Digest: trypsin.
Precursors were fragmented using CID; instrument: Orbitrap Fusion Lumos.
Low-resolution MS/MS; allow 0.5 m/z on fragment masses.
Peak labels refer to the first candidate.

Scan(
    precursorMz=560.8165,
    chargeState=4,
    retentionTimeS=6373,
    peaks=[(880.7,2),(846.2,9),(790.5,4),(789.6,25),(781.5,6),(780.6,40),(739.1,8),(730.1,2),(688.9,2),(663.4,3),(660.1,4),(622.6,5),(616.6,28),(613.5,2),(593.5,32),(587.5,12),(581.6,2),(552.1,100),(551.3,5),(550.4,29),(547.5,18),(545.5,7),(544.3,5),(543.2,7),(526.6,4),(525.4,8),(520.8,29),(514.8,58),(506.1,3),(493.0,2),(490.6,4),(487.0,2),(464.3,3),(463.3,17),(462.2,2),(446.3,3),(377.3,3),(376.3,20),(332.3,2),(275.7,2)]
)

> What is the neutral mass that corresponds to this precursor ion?
2239.237 Da, which is the difference m/z − 1.00728 multiplied by 4.

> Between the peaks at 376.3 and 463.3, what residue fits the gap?
The match is serine (S): gap 87.0, residue mass 87.0.

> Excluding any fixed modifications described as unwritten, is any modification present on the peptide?
Yes, the peptide bears a TMT 6/10/11-plex tag on the N-terminus and a TMT 6/10/11-plex tag on K16.

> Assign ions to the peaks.
376.3: y1 +K(+229.16); 463.3: y2 +S; 550.4: y3 +S; 663.4: y4 +L; 660.1: b9 2+; 739.1: b11 2+ +GT; 789.6: b12 2+ +T; 846.2: b13 2+ +L; 446.3: y2-NH3; 780.6: b12-H2O 2+; 464.3: y2 M+1; 551.3: y3 M+1

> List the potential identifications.
(+229.16)-FRQDLMNIAGTTLSSK(+229.16)
ID confidence: 99%
Could also be: none found

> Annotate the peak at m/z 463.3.
The ion at m/z 463.3 is y2, corresponding to the last 2 residues (SK), charge 1+.

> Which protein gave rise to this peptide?
T-complex protein 1 subunit beta (CCT2, P78371), residues 155 to 170.